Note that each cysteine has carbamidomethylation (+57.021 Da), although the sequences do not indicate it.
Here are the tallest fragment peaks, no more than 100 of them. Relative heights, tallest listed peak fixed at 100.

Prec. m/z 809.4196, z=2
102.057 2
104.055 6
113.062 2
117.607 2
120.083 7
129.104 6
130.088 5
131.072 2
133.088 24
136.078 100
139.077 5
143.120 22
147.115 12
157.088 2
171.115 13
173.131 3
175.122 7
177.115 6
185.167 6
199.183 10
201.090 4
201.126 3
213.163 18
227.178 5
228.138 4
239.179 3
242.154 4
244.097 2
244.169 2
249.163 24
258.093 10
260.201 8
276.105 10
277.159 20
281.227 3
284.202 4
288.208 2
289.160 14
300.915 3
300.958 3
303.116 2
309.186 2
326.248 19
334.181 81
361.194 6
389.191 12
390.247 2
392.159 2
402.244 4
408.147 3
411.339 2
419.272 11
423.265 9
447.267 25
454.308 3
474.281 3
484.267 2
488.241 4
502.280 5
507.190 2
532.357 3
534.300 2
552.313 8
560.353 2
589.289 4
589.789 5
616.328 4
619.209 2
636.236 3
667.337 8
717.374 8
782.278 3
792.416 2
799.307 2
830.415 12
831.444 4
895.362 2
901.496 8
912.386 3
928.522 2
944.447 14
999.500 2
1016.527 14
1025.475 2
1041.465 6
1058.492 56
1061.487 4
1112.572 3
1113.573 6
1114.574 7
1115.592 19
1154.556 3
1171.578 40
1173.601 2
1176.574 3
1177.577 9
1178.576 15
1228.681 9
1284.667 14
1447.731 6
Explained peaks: 147.12 -> y1 +K | 260.20 -> y2 +L | 423.27 -> y3 +Y | 552.31 -> y4 +E | 667.34 -> y5 +D | 944.45 -> y7 +NY | 1058.49 -> y8 +N | 1171.58 -> y9 +I | 1284.67 -> y10 +L | 1447.73 -> y11 +Y | 171.12 -> b2 +GI | 334.18 -> b3 +Y | 447.27 -> b4 +L | 560.35 -> b5 +I | 129.10 -> y1-H2O | 130.09 -> y1-NH3 | 534.30 -> y4-H2O | 1041.47 -> y8-NH3 | 1154.56 -> y9-NH3 | 1177.58 -> b10-H2O | 143.12 -> a2 | 419.27 -> a4 | 532.36 -> a5 | 199.18 -> LI-CO internal | 227.18 -> LI internal | 228.14 -> IN internal | 249.16 -> IY-CO internal | 277.16 -> IY internal | 390.25 -> IYL internal | 392.16 -> NNY internal | 408.15 -> YDE internal | 507.19 -> NNYD internal | 102.06 -> immonium E | 136.08 -> immonium Y
Call: GIYLINNYDEYLK (very high, 99%)
Mods: none; Formula: C76H112N16O23; Calculated monoisotopic mass: 1616.8086 Da; Mass error: +9.9 ppm; Intensity explained: 60%; Backbone bonds with an ion: 10 of 12; Taxon: Carnobacterium divergens; Observed mass: 1616.825 Da

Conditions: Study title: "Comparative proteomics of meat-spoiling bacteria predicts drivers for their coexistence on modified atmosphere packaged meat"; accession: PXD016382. Proteolysis: trypsin. The measurements used Q Exactive HF-X as the mass spectrometer and HCD for fragmentation.